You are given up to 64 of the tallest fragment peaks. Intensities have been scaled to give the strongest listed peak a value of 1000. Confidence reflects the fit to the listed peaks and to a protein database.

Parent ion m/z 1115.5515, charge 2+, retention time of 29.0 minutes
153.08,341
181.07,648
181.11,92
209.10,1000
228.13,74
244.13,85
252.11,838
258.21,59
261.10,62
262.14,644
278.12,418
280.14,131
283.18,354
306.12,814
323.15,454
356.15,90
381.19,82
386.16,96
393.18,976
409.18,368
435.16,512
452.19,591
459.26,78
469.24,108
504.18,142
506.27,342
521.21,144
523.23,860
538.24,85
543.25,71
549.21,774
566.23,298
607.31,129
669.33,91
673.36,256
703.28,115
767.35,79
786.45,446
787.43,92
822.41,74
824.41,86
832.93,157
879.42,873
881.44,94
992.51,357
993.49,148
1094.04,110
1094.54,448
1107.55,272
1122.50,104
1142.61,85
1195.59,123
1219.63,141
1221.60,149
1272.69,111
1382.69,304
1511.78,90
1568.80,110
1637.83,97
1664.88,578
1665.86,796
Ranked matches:
- (+43.01)-HAAENPGKYNILGTNTIMDK, probability 0.99
Modifications: carbamylation on the N-terminus
Chemical formula: C95H152N28O32S
Precursor mass error: +1.6 ppm
Intensity explained: 53%
Protein: Heterogeneous nuclear ribonucleoprotein U (HNRNPU, Q00839)
Position in protein: 517-536
Taxon: Homo sapiens
Observed mass: 2229.088 Da
Residues whose order the peaks leave open: P6-K8, N10-I11, T14-N15, D19-K20
Fragment assignments:
153.08,341 (a1+)
181.07,648 (b1+)
181.11,92 (unknown)
209.10,1000 (unknown)
228.13,74 (int NI)
244.13,85 (y2-H2O+)
252.11,838 (b2+)
258.21,59 (unknown)
261.10,62 (unknown)
262.14,644 (y2+)
278.12,418 (unknown)
280.14,131 (unknown)
283.18,354 (int PGK)
306.12,814 (unknown)
323.15,454 (b3+)
356.15,90 (unknown)
381.19,82 (unknown)
386.16,96 (int AAEN)
393.18,976 (y3+)
409.18,368 (unknown)
435.16,512 (unknown)
452.19,591 (b4+)
459.26,78 (unknown)
469.24,108 (unknown)
504.18,142 (unknown)
506.27,342 (y4+)
521.21,144 (unknown)
523.23,860 (unknown)
538.24,85 (a5+)
543.25,71 (unknown)
549.21,774 (b5-NH3+)
566.23,298 (b5+)
607.31,129 (y5+)
669.33,91 (unknown)
673.36,256 (int PGKYNI)
703.28,115 (b7-NH3+)
767.35,79 (unknown)
786.45,446 (unknown)
787.43,92 (unknown)
822.41,74 (y7+)
824.41,86 (unknown)
832.93,157 (y15++)
879.42,873 (y8+)
881.44,94 (y16-NH3++)
992.51,357 (y9+)
993.49,148 (unknown)
1094.04,110 (unknown)
1094.54,448 (unknown)
1107.55,272 (unknown)
1122.50,104 (unknown)
1142.61,85 (unknown)
1195.59,123 (unknown)
1219.63,141 (y11+)
1221.60,149 (unknown)
1272.69,111 (unknown)
1382.69,304 (y12+)
1511.78,90 (unknown)
1568.80,110 (unknown)
1637.83,97 (unknown)
1664.88,578 (y15+)
1665.86,796 (unknown)

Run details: Source species: Homo sapiens. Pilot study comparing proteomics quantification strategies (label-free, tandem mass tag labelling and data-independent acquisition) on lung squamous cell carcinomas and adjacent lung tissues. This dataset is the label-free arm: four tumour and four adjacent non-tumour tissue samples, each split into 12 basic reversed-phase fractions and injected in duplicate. Sample conditions: material: lung tissue; clinical group: lung squamous cell carcinoma tumor; method: label-free LC-MS/MS, Q Exactive, basic reversed-phase fractionation; fraction: bRPLC fraction 10. For digestion, trypsin was used. Spectra were acquired by HCD fragmentation.